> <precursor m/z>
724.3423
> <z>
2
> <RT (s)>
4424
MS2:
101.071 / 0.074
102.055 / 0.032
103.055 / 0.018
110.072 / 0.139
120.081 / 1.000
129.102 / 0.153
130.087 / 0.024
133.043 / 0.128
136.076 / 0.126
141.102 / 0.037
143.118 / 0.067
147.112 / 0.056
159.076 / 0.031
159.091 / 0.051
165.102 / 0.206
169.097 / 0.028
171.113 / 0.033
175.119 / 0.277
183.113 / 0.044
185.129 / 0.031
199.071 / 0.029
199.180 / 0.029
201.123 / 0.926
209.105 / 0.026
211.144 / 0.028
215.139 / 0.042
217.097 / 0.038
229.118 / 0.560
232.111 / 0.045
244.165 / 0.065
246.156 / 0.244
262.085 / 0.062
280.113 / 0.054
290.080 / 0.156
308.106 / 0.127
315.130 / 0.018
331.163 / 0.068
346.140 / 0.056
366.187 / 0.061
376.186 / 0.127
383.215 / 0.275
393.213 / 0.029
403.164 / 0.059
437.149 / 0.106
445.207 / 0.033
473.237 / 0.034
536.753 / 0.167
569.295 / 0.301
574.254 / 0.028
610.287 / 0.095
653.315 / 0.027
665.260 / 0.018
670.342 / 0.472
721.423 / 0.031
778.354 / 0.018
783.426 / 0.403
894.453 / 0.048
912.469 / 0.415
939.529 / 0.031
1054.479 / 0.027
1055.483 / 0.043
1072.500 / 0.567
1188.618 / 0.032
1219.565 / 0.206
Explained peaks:
175.12  y1
246.16  y2
383.22  y3
569.30  y4
670.34  y5
783.43  y6
912.47  y7
1072.50  y8
536.75  y8(2+)
1219.57  y9
610.29  y9(2+)
229.12  b2
376.19  b3
665.26  b5
366.19  y3-NH3
653.32  y5-NH3
894.45  y7-H2O
1054.48  y8-H2O
201.12  a2
209.11  int. HA
215.14  int. LT
262.09  int. C[+57.0215]E-CO
280.11  int. FC[+57.0215]-CO
290.08  int. C[+57.0215]E
308.11  int. FC[+57.0215]
403.16  int. C[+57.0215]EL
437.15  int. FC[+57.0215]E
102.06  imm. E
110.07  imm. H
120.08  imm. F
133.04  imm. C(cam)
159.09  imm. W
Rank 1: DLFC[+57.0215]ELTWHAR (high)
Elemental formula: C65H94N18O18S
Calculated mass: 1446.6714 Da
Matched intensity: 82%
Bonds covered: 9 of 10
Protein's organism: Myxococcus xanthus
Observed mass: 1446.670 Da

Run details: Taxon: Myxococcus xanthus DK 1622. The peptides result from digestion with trypsin. The experiment used Q Exactive as its mass spectrometer.